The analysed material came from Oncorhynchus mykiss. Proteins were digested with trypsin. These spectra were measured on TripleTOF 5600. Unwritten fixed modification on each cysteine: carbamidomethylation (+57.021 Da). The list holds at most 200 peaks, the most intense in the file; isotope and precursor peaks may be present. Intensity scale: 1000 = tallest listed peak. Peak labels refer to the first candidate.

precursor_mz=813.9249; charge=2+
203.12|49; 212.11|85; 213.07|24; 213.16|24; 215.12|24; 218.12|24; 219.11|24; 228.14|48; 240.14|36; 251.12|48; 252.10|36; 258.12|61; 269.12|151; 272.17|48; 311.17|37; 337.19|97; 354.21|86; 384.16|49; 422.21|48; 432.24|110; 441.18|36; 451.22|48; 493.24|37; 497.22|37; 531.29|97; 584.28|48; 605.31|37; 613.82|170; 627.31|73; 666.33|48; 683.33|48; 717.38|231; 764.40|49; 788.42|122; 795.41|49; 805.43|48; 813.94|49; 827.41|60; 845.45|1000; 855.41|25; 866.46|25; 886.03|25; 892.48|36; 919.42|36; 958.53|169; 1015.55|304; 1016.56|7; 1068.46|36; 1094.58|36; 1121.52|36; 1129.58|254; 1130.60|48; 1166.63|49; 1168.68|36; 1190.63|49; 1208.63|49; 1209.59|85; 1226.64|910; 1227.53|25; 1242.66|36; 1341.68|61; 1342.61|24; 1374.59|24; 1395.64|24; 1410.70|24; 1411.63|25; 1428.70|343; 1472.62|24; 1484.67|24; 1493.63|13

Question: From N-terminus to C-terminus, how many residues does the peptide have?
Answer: Peptide length = 15 residues.

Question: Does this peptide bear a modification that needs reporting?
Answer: No modification to report.

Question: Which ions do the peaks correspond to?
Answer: 845.45 y7, 1226.64 y11, 1428.70 y13, 1015.55 y9, 1129.58 y10, 717.38 y5, 613.82 y11++, 958.53 y8, 269.12 internal-PNG, 788.42 y6, 432.24 y3, 531.29 y4, 1209.59 y11-NH3, 1341.68 y12, 764.40 y14++, 605.31 y11-NH3++, 1410.70 y13-H2O, 1016.56 y9 isotope

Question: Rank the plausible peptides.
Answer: VVSDPNGIGAWVAWR
Estimated confidence: firm

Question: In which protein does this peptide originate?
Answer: lysozyme (LOC118964557, A0A8C7NG31), residues 113 to 127.

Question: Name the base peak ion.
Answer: The peak at m/z 845.45 is the ion y7, which here means the last 7 residues (GAWVAWR), charge 1+.